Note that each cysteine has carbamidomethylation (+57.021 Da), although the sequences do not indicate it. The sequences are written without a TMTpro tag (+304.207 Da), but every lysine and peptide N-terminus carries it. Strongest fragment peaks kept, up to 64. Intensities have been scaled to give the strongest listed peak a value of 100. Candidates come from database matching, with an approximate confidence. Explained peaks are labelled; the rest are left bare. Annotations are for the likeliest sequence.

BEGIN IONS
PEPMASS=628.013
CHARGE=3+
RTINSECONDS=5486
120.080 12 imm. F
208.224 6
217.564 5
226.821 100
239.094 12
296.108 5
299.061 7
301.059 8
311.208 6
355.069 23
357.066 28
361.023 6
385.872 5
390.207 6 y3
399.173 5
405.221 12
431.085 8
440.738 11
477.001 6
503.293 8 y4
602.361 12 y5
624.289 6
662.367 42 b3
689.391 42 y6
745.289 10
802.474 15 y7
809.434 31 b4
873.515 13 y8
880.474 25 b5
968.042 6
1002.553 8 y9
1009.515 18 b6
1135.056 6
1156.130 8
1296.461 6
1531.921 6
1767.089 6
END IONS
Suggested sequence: LEDFAEALSVIQSR
Conf.: 99%
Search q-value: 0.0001; Protein: Menaquinone-specific isochorismate synthase (menF, Q6MHQ4); Location: 103-116; Measured neutral mass: 1881.017 Da; Residues whose order the peaks leave open: L1-D3, Q12-R14

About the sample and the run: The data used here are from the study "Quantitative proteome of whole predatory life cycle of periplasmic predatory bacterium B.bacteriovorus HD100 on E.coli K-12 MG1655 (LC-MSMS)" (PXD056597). Source species: Bdellovibrio bacteriovorus HD100. The sample: strain: HD100 and K-12 MG1655; material: cell pellet; genotype: wild type; medium: Ca/HEPES buffer. Protease for the digest: trypsin. Run on Orbitrap Fusion Lumos.